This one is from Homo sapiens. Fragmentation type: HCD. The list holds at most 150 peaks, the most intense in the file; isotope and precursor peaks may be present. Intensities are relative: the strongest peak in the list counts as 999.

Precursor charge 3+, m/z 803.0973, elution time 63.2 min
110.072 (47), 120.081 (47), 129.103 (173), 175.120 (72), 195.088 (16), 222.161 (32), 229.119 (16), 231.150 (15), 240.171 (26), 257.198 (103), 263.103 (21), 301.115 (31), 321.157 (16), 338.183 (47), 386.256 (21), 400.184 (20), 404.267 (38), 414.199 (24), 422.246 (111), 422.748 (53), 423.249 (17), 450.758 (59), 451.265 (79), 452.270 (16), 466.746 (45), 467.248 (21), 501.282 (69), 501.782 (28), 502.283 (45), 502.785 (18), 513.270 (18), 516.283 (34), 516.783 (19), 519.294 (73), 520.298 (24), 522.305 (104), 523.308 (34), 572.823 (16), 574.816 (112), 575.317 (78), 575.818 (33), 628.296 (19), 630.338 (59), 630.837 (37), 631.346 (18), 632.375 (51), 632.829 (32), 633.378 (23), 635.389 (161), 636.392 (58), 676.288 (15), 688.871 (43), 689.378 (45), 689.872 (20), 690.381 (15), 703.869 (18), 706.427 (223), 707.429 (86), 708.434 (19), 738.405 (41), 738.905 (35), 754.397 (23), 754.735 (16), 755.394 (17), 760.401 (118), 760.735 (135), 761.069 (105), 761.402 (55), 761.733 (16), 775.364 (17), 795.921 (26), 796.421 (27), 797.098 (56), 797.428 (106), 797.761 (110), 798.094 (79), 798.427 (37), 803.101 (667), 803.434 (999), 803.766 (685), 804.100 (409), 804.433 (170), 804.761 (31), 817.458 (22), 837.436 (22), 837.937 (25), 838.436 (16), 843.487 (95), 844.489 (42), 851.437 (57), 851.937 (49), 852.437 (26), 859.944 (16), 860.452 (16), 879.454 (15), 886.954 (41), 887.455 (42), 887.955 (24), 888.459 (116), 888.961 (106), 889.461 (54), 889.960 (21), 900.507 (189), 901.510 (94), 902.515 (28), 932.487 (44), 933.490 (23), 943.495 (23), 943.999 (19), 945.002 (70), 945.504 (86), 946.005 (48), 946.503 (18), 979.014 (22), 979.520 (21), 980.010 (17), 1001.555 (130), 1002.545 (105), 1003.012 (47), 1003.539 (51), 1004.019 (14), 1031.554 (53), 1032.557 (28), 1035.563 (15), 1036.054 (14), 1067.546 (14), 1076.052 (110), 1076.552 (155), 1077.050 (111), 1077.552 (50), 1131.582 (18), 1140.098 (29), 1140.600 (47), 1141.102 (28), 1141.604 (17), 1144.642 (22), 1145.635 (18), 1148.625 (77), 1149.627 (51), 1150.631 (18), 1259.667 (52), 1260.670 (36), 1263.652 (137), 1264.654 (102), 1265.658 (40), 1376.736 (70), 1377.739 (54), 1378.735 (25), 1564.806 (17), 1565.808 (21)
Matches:
* KKFDLGQDVIDFTGHALALYR, 0.99
Mods: none; Elemental formula: C111H171N29O31; Monoisotopic mass: 2406.2696 Da; Mass error: +0.2 ppm; Share of listed intensity explained: 91%; Bonds covered: 20 of 20; Protein match: Rab GDP dissociation inhibitor beta (GDI2, P50395); Location: 173-193; Protein's organism: Homo sapiens; Observed mass: 2406.270 Da; Stretches of unproven order: none
Fragment ions: 175.120 y1, 338.183 y2, 451.265 y3, 522.305 y4, 635.389 y5, 706.427 y6, 843.487 y7, 422.246 y7^2, 900.507 y8, 450.758 y8^2, 1001.555 y9, 501.282 y9^2, 1148.625 y10, 574.816 y10^2, 1263.652 y11, 1376.736 y12, 688.871 y12^2, 738.405 y13^2, 795.921 y14^2, 859.944 y15^2, 888.459 y16^2, 945.002 y17^2, 1076.052 y19^2, 1140.098 y20^2, 760.401 y20^3, 257.198 b2, 129.103 b2^2, 404.267 b3, 519.294 b4, 632.375 b5, 817.458 b7, 932.487 b8, 466.746 b8^2, 1031.554 b9, 516.283 b9^2, 1144.642 b10, 572.823 b10^2, 1259.667 b11, 630.338 b11^2, 703.869 b12^2, 754.397 b13^2, 1564.806 b14, 851.437 b15^2, 886.954 b16^2, 943.495 b17^2, 979.014 b18^2, 1035.563 b19^2, 321.157 y2-17, 879.454 y16-18^2, 1067.546 y19-17^2, 240.171 b2-17, 386.256 b3-18, 797.098 prec-18^3, 797.428 prec-17^3, 803.101 prec^3, 195.088 internal-GH, 229.119 internal-DL, 263.103 internal-FD, 301.115 internal-GQD, 400.184 internal-GQDV, 414.199 internal-DLGQ, 110.072 Imm-H, 120.081 Imm-F, 422.748 y7^2+i, 423.249 y7^2+2i, 452.270 y3+i, 467.248 b8^2+i, 501.782 y9^2+i, 516.783 b9^2+i, 520.298 b4+i, 523.308 y4+i, 575.317 y10^2+i, 575.818 y10^2+2i, 630.837 b11^2+i, 633.378 b5+i, 636.392 y5+i, 689.378 y12^2+i, 707.429 y6+i, 708.434 y6+2i, 738.905 y13^2+i, 760.735 y20^3+i, 761.069 y20^3+2i, 761.402 y20^3+3i, 796.421 y14^2+i, 797.761 prec-17^3+i, 798.094 prec-17^3+2i, 798.427 prec-17^3+3i, 803.434 prec^3+i, 803.766 prec^3+2i, 804.100 prec^3+3i, 844.489 y7+i, 851.937 b15^2+i, 852.437 b15^2+2i, 860.452 y15^2+i, 887.455 b16^2+i, 887.955 b16^2+2i, 888.961 y16^2+i, 889.461 y16^2+2i, 889.960 y16^2+3i, 901.510 y8+i, 902.515 y8+2i, 933.490 b8+i, 943.999 b17^2+i, 945.504 y17^2+i, 946.005 y17^2+2i, 946.503 y17^2+3i, 979.520 b18^2+i, 1032.557 b9+i, 1076.552 y19^2+i, 1077.050 y19^2+2i, 1077.552 y19^2+3i, 1140.600 y20^2+i, 1141.102 y20^2+2i, 1141.604 y20^2+3i, 1149.627 y10+i, 1150.631 y10+2i, 1260.670 b11+i, 1264.654 y11+i, 1265.658 y11+2i, 1377.739 y12+i, 1378.735 y12+2i, 1565.808 b14+i